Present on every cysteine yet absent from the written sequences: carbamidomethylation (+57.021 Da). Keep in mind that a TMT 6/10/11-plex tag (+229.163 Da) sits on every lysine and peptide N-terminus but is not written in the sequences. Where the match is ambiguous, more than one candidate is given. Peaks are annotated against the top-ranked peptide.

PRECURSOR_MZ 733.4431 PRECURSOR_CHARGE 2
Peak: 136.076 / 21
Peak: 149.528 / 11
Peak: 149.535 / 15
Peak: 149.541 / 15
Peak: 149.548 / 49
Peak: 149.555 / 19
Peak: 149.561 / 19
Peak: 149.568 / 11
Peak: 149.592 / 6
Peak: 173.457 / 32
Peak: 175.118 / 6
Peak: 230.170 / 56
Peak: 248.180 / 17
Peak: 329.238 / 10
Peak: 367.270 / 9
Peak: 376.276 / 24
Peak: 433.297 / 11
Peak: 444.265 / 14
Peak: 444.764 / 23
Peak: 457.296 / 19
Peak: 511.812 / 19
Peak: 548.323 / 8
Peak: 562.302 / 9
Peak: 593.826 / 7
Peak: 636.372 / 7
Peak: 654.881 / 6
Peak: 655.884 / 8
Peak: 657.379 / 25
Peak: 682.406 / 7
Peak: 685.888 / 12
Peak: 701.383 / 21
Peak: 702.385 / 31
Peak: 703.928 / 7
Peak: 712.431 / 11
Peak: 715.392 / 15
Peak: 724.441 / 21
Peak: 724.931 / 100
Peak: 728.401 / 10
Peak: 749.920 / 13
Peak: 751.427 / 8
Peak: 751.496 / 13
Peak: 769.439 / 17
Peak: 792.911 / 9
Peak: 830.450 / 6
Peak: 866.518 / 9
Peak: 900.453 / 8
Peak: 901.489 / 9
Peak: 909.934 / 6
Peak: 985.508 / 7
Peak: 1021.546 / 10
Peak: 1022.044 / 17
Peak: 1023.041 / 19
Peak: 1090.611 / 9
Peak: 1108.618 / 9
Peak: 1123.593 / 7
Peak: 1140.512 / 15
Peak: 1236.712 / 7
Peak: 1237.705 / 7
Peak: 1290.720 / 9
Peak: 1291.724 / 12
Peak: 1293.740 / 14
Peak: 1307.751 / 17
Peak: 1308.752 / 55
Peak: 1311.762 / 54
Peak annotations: 376.276 y1 +K; 751.496 y4 +YVL; 866.518 y5 +D; 511.812 y6++ +R; 329.238 b1 +V; 444.265 b2 +D; 715.392 b4 +RD; 1090.611 b7 +YVL; 724.441 prec-H2O++; 724.931 prec-NH3++; 136.076 imm. Y; 230.170 cleaved tag
Proposed sequence: VDRDYVLK
Confidence: very strong, 98%
Mods: only the fixed ones
Molecular formula: C61[13C]8H114N14[15N]2O18
Matched intensity: 29%
Backbone bonds with an ion: 5 of 7
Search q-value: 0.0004
Order not shown by the fragments: Y5-L7

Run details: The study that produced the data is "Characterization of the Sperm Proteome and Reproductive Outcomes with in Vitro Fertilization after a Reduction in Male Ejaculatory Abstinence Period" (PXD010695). This one is from Homo sapiens. Experimental condition: material: sperm from semen; clinical group: normal. Peptides were produced with trypsin as the protease. Peptides were fragmented with HCD and the spectra were recorded on Orbitrap Fusion.